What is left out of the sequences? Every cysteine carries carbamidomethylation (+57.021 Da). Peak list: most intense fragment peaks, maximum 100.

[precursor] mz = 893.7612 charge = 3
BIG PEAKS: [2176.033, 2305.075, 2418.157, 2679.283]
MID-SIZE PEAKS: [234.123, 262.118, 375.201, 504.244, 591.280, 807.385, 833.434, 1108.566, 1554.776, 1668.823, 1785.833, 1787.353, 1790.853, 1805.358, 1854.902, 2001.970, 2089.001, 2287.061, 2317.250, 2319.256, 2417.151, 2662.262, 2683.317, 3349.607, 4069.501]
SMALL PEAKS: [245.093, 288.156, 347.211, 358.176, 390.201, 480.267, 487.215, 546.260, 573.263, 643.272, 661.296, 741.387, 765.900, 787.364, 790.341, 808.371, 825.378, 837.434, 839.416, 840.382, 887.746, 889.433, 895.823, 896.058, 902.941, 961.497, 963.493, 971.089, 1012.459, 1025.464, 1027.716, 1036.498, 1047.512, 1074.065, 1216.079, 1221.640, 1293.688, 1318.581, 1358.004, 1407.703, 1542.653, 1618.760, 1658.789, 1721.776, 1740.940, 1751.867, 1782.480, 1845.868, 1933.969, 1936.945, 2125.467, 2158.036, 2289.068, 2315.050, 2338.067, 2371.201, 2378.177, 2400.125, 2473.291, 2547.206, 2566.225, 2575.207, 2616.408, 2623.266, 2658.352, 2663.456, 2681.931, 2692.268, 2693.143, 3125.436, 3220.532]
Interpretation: NFIESSFWNFDALFQPQQHPAR
Conf.: 99%
PTMs: none
Molecular formula: C125H171N33O34
Theoretical neutral mass: 2678.2666 Da
Explained intensity: 69%
Bond coverage: 14 of 21
Source protein: Phenylalanine--tRNA ligase alpha subunit (Farsa, Q8C0C7)
Location: 250-271
Organism: Mus musculus
Peptide ends: one end was not made by the enzyme
Peak labels:
* 234.123 = a2+
* 245.093 = b2-NH3+
* 262.118 = b2+
* 347.211 = a3+
* 358.176 = b3-NH3+
* 375.201 = b3+
* 390.201 = int(FIE)
* 480.267 = y4+
* 487.215 = b4-NH3+
* 504.244 = b4+
* 573.263 = b5-H2O+
* 591.280 = b5+
* 825.378 = b7+
* 833.434 = y7+
* 961.497 = y8+
* 1036.498 = y17-NH3++
* 1108.566 = y9+
* 1221.640 = y10+
* 1407.703 = y12+
* 1554.776 = y13+
* 1668.823 = y14+
* 1854.902 = y15+
* 2001.970 = y16+
* 2089.001 = y17+
* 2158.036 = y18-H2O+
* 2176.033 = y18+
* 2287.061 = y19-H2O+
* 2305.075 = y19+
* 2418.157 = y20+
* 2547.206 = y21-H2O+
* 2679.283 = parent+

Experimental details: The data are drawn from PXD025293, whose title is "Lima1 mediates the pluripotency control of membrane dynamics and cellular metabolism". Sample organism: Mus musculus. Proximity-biotinylated lysates (1 mg) digested with LysC/trypsin; biotinylated peptides enriched with anti-biotin antibody beads; C18 Stage tips; nanoElute C18 90 min gradient; timsTOF Pro positive mode PASEF. The enzyme used for digestion was trypsin. Analysis was carried out on timsTOF Pro. The peak lists were processed by MaxQuant, which moves fragments of known charge to their 1+ m/z.